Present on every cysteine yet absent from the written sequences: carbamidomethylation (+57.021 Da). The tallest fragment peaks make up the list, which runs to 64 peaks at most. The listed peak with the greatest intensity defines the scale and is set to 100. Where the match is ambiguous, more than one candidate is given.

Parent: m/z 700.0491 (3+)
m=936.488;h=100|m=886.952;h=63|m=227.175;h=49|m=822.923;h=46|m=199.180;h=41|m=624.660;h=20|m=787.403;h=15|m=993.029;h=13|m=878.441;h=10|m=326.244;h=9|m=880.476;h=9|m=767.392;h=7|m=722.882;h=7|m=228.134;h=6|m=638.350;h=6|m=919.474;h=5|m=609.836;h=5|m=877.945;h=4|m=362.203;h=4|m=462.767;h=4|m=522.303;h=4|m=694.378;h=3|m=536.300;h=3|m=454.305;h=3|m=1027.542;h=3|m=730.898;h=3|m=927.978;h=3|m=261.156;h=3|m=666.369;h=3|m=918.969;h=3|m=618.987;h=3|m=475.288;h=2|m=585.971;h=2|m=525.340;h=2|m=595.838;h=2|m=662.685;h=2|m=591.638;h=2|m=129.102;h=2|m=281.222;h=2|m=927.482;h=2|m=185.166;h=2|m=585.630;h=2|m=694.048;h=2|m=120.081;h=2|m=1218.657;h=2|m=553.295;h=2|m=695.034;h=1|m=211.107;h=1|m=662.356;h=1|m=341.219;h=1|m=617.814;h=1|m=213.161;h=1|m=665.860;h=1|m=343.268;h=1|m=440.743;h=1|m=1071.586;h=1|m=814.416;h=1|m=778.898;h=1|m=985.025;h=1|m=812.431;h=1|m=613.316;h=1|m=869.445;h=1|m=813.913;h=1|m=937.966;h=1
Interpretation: LLVQAENRFFLEYLTNK
Probability correct: 99%
Next best: n/a
Chemical formula: C98H152N24O27
Calculated mass: 2097.1259 Da
Share of listed intensity explained: 93%
Bond coverage: 15 of 16
Precursor neutral mass: 2097.125 Da
Order not shown by the fragments: N16-K17
Fragment assignments: 120.081 = immonium F | 129.102 = y1-H2O | 185.166 = int LV-CO | 199.180 = a2 | 213.161 = int LV | 227.175 = b2 | 228.134 = int VQ | 261.156 = y2 | 326.244 = b3 | 341.219 = int LVQ | 362.203 = y3 | 440.743 = y7 2+ | 454.305 = b4 | 462.767 = b8 2+ | 475.288 = y4 | 525.340 = b5 | 536.300 = b9 2+ | 591.638 = y14 3+ | 609.836 = b10 2+ | 624.660 = y15 3+ | 638.350 = y5 | 662.356 = y16 3+ | 662.685 = y16 3+ 13C | 665.860 = y10 2+ | 694.048 = precursor-H2O 3+ | 694.378 = precursor-NH3 3+ | 722.882 = y11 2+ | 730.898 = b12 2+ | 767.392 = y6 | 778.898 = y12-NH3 2+ | 787.403 = y12 2+ | 812.431 = b13 2+ | 813.913 = y13-H2O 2+ | 814.416 = y13-NH3 2+ | 822.923 = y13 2+ | 877.945 = y14-H2O 2+ | 878.441 = y14-NH3 2+ | 880.476 = y7 | 886.952 = y14 2+ | 927.482 = y15-H2O 2+ | 927.978 = y15-NH3 2+ | 936.488 = y15 2+ | 993.029 = y16 2+ | 1027.542 = y8 | 1071.586 = b9 | 1218.657 = b10

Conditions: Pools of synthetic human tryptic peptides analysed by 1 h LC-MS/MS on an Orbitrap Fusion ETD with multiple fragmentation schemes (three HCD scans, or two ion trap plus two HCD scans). Conditions of this sample: run type: standard. The fragmentation method was HCD. Source: synthetic peptides.